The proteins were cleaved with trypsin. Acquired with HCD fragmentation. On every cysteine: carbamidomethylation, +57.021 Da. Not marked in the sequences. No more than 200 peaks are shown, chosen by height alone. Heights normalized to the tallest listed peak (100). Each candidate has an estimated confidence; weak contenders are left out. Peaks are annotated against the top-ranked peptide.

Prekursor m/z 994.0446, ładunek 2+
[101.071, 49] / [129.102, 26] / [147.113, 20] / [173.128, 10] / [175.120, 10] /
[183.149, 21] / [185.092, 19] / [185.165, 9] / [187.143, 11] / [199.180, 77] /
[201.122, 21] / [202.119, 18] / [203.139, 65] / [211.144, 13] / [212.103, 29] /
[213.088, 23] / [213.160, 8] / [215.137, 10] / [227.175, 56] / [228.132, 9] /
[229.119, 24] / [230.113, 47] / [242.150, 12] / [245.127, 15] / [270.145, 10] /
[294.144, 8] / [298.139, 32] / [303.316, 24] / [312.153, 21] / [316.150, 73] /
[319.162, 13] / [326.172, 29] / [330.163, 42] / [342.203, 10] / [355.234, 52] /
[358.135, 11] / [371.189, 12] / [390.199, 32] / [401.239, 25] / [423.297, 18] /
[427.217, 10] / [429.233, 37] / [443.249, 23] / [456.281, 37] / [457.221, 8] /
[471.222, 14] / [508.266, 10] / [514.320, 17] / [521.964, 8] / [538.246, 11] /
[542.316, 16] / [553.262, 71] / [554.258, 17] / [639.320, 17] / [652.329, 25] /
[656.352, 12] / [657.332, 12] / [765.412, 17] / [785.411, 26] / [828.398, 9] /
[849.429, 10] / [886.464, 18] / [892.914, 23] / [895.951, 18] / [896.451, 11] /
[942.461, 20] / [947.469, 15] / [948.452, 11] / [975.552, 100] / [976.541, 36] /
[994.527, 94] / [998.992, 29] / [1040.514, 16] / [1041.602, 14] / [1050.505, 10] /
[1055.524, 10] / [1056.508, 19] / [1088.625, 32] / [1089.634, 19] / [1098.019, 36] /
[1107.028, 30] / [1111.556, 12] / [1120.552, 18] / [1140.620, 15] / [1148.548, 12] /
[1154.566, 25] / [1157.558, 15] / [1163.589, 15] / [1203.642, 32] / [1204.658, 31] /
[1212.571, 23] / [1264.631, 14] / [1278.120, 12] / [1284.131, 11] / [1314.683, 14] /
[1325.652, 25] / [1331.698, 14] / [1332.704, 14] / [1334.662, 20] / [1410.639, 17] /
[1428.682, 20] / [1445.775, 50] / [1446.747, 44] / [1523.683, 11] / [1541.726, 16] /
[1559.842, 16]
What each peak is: 147.113 is y1 | 319.162 is y3 | 390.199 is y4 | 553.262 is y5 | 652.329 is y6 | 765.412 is y7 | 975.552 is y9 | 1088.625 is y10 | 1203.642 is y11 | 1331.698 is y12 | 1445.775 is y13 | 201.122 is b2 | 316.150 is b3 | 429.233 is b4 | 542.316 is b5 | 656.352 is b6 | 129.102 is y1-H2O | 1314.683 is y12-NH3 | 298.139 is b3-H2O | 173.128 is a2 | 401.239 is a4 | 514.320 is a5 | 312.153 is int. TDL-H2O | 326.172 is int. DLP | 330.163 is int. TDL | 342.203 is int. DLL | 358.135 is int. NQD | 423.297 is int. PILV | 443.249 is int. TDLL | 471.222 is int. LNQD | 101.071 is Q immonium | 1089.634 is y10 13C | 1332.704 is y12 13C
Peptide: VTDLLNQDLPILVYAGDK (confidence 99%)
Mass error: +3.7 ppm
Intensity explained: 38%
Cleavages seen: 14 of 17
Measured neutral mass: 1986.075 Da
Termini: one end was not made by the enzyme
Order not fixed by the main ion series: V1-T2, P10-I11, G16-D17